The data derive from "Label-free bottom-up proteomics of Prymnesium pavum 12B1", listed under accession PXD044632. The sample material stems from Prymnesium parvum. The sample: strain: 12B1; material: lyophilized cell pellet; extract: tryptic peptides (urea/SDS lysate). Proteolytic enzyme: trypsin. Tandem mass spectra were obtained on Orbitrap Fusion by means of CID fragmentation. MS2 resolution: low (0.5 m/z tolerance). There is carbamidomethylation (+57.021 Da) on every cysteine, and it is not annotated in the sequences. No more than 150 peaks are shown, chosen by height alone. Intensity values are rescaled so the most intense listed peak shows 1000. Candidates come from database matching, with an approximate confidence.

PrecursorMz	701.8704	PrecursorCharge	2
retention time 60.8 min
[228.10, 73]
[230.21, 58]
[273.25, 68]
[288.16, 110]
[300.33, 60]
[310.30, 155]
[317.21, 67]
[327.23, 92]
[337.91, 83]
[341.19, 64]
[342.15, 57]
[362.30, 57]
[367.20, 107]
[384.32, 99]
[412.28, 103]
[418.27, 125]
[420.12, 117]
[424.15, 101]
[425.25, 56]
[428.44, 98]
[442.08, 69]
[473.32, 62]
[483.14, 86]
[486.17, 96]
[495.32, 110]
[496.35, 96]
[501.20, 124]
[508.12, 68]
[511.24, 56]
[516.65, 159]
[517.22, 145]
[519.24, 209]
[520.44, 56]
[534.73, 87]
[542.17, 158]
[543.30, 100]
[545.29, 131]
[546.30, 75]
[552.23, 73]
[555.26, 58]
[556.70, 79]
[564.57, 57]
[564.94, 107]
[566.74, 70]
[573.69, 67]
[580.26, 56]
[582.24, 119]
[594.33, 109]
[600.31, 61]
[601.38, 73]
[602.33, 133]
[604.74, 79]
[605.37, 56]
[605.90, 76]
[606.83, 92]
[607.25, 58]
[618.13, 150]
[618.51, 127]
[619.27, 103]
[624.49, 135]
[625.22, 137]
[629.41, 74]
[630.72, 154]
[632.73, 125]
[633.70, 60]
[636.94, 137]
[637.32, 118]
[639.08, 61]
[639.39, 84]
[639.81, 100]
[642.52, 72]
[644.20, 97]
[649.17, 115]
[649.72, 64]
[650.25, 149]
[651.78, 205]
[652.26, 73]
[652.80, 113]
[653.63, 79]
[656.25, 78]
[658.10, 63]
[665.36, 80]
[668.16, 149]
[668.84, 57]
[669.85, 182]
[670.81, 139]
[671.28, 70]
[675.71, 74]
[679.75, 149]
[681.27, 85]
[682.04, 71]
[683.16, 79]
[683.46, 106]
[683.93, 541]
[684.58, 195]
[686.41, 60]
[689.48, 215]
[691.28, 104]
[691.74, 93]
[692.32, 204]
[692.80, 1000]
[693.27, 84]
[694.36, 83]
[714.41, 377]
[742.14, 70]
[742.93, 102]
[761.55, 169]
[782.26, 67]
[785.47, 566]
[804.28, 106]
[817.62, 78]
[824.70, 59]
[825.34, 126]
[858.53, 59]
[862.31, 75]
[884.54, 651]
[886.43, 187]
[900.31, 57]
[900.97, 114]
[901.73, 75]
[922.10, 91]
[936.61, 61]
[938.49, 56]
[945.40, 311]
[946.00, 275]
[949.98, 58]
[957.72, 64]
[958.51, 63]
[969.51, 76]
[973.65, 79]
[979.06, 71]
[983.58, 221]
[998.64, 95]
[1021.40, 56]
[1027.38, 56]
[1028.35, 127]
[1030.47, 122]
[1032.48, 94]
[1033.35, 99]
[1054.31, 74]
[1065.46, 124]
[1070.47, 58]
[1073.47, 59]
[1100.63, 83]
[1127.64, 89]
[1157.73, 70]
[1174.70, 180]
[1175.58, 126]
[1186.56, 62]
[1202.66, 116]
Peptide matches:
1) SSSSAVVAPVLEEK [very strong]
Modifications: none | Molecular formula: C60H103N15O23 | Monoisotopic mass: 1401.7351 Da | Matched intensity: 20% | Bond coverage: 6 of 13 | Protein match: WW domain-containing protein (AB1Y20_003604, A0AB34J735) | Position in protein: 137-150 | Species: Prymnesium parvum | Stretches of unproven order: S1-A5, P9-L11, E13-K14
Explained peaks: 420.12 b5, 501.20 b6-18, 519.24 b6, 520.44 b6 13C, 671.28 b8-18, 692.80 parent-18^2+, 714.41 y6, 785.47 y7, 884.54 y8, 983.58 y9, 998.64 b11, 1127.64 b12